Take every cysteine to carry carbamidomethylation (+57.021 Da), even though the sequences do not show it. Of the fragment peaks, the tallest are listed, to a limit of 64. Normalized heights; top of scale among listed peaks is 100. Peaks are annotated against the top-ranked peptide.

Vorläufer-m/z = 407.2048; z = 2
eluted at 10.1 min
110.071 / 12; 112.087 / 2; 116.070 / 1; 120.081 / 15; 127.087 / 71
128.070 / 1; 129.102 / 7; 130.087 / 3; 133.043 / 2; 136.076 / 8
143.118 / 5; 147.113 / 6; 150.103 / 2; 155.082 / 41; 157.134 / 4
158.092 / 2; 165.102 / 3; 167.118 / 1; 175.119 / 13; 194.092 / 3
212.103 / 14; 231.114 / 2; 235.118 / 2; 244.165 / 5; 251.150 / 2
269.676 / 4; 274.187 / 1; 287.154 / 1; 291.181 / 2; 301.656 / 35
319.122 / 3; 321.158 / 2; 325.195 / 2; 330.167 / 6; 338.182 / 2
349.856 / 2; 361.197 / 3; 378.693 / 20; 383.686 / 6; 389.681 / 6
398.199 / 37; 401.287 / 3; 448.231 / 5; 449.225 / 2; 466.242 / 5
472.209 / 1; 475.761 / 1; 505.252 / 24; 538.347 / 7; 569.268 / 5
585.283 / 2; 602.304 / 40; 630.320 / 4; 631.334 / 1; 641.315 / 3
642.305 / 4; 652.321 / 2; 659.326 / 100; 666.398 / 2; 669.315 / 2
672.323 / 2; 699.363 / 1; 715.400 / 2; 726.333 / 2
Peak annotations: y1 175.12, y2 361.20, y3 448.23, y4 505.25, y5 602.30, y5^2 301.66, y6 659.33, y6^2 330.17, y7^2 378.69, b2 155.08, b3 212.10, y1-NH3 158.09, y5-NH3 585.28, y6-H2O 641.32, y6-NH3 642.31, y6-H2O^2 321.16, b3-H2O 194.09, a2 127.09, parent-H2O^2 398.20, immonium R-NH3 112.09
Best hit: GPGPGSWR
Estimated probability: 99%
Formula: C36H52N12O10
Precursor mass error: +2.6 ppm
Share of listed intensity explained: 73%
Bonds covered: 7 of 7
Measured neutral mass: 812.395 Da
Stretches of unproven order: none

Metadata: In terms of species, the sample is from Scophthalmus maximus. Recorded for this sample: material: liver lipid droplets; time: 48 hours post-injection; treatment: PBS injection (control). The protease used was trypsin. Spectra were acquired by HCD fragmentation; the instrument was Q Exactive HF.